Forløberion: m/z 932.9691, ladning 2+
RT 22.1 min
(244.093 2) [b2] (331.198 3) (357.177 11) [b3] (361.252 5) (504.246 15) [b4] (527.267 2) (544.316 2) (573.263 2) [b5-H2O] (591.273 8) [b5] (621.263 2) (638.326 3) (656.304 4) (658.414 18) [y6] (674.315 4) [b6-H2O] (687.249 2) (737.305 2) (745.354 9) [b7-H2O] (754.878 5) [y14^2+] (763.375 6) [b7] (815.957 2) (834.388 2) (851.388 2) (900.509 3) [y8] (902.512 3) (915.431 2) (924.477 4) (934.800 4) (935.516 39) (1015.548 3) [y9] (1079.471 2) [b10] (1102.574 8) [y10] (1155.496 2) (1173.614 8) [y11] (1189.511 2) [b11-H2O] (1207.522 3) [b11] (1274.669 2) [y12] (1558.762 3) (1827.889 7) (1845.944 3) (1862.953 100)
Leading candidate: (fo)-SQIFSTASDNQPTVTIK (prob. 0.85)
Mods: formylation on the N-terminus
Formula: C80H129N21O30
Theoretical neutral mass: 1863.9214 Da
Precursor mass error: +1.2 ppm
Share of listed intensity explained: 37%
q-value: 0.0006
Source protein: Endoplasmic reticulum chaperone BiP (Hspa5, P20029)
Precursor neutral mass: 1863.924 Da
Stretches of unproven order: S1-Q2, P12-K17

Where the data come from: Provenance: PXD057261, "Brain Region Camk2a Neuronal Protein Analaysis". Material from Mus musculus was analysed. Sample conditions: extract: BONCAT-labelled protein enrichment (DBCO beads). Proteolysis was carried out with trypsin. Note that the instrument was timsTOF Pro.